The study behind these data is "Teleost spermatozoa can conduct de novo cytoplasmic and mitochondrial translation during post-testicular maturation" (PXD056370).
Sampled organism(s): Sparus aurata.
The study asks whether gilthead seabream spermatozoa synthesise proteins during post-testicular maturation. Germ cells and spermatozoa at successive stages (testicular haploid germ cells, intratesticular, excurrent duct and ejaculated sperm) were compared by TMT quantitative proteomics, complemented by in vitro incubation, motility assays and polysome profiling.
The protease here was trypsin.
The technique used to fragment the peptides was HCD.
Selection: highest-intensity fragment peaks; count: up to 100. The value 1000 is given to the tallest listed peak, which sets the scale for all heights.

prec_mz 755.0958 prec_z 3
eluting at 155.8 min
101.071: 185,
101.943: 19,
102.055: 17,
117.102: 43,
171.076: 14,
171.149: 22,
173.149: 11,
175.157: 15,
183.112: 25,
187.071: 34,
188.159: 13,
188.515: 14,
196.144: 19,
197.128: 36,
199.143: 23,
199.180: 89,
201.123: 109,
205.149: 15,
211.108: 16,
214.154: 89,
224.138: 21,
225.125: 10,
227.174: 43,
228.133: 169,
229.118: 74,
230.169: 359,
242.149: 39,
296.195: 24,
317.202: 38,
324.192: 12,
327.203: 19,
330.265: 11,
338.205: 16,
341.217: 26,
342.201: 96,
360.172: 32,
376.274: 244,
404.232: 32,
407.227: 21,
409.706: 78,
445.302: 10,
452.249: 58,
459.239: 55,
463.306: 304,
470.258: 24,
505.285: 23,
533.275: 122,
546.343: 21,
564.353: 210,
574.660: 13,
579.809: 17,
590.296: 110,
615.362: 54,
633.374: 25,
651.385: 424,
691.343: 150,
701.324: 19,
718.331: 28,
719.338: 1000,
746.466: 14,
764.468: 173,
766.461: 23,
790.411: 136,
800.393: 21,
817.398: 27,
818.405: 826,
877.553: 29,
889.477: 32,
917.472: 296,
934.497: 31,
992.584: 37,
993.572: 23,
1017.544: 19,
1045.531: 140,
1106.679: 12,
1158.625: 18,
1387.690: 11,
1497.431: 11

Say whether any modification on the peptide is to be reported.
The answer is yes: a TMT 6/10/11-plex tag on the N-terminus and a TMT 6/10/11-plex tag on K17.

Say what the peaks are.
y1	376.274
y2	463.306
y3	564.353
y4	651.385
y5	764.468
y6	877.553
y7	992.584
b1	317.202
b2	404.232
b3	533.275
b4	590.296
b5	719.338
b6	818.405
b7	917.472
b8	1045.531
b9	1158.625
y2-18	445.302
y3-18	546.343
y4-18	633.374
b5-18	701.324
b6-18	800.393
a3	505.285
a5	691.343
a6	790.411
a7	889.477
a8	1017.544
int VV-28	171.149
int IS-18	183.112
int EG	187.071
int VV	199.143
int LL-28	199.180
int IS	201.123
int EV-18	211.108
int QL-28	214.154
int LL	227.174
int VQ	228.133
int EV	229.118
int QL	242.149
int VVQ	327.203
int VQL	341.217
int LLD	342.201
int QLLD	470.258
imm. Q	101.071
imm. E	102.055
tag ion	230.169
y7 isotope	993.572

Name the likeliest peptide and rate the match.
[+229.1629]-SSEGEVVQLLDIISTSK[+229.1629] (confident, 99%)

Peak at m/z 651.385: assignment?
For m/z 651.385, the assignment is y4: the last 4 residues (STSK), charge 1+.

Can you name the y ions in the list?
y1, y2, y3, y4, y5, y6 and y7.

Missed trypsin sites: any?
It has none.

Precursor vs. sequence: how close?
Compared with the calculated m/z (755.0981), the error amounts to -3.0 ppm.